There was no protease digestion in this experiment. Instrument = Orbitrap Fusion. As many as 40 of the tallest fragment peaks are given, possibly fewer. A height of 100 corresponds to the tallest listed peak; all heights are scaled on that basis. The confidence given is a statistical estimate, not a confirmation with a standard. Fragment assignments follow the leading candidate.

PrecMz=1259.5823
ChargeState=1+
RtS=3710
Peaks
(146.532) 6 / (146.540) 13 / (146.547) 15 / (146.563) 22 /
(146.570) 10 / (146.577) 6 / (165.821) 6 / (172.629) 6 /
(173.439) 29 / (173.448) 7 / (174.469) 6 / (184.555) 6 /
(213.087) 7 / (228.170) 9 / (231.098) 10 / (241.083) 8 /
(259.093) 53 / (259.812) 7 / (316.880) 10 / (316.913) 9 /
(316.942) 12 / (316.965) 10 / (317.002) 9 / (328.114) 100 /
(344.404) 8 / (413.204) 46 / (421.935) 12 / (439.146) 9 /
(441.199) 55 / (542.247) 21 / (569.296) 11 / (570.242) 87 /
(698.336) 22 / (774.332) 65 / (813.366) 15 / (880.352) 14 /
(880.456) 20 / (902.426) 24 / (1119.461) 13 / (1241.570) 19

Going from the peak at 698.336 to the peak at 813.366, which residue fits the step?
The gap amounts to 115.030; the matching residue is aspartate (D) at residue mass 115.027.

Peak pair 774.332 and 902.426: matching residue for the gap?
Spacing 128.094 -> lysine (K), residue mass 128.095.

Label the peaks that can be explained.
774.332 = y6; 902.426 = y7 +K; 259.093 = b2 +EE; 698.336 = b6; 813.366 = b7 +D; 231.098 = a2; 1241.570 = precursor-H2O; 328.114 = PDD internal; 441.199 = PDDL internal; 570.242 = PDDLE internal

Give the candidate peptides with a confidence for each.
EEVKPDDLEW (prob. 0.99)